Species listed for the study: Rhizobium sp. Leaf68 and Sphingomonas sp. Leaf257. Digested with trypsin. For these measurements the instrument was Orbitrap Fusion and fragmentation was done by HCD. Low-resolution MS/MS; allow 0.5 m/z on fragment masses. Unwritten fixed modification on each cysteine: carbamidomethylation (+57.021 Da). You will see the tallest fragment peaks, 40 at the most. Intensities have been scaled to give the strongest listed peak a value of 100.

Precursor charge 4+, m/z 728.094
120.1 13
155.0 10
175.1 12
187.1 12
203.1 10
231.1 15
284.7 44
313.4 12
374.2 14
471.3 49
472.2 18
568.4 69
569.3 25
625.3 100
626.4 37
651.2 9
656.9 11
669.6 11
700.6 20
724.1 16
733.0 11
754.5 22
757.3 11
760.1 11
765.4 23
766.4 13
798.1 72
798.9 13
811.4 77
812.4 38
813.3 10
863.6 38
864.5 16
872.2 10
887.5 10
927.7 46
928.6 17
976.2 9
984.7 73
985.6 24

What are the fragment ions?
y1 +R	175.1
y3 +AQ	374.2
y4 +P	471.3
y5 +P	568.4
y5^2	284.7
y6 +G	625.3
y6^2	313.4
y7 +E	754.5
y8 +G	811.4
b2 +TE	231.1
b14^2	798.1
b15^2 +M	863.6
b16^2 +Q	927.7
b17^2 +N	984.7
b17^3	656.9
b18^3 +M	700.6
a2	203.1
Imm-F	120.1
y4+i	472.2
y5+i	569.3
y6+i	626.4
y8+i	812.4

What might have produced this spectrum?
TEEGKIYQRPFGGMMQNMGEGPPAQR - 99%

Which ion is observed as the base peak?
It is y6 at m/z 625.3: the last 6 residues (GPPAQR), charge 1+.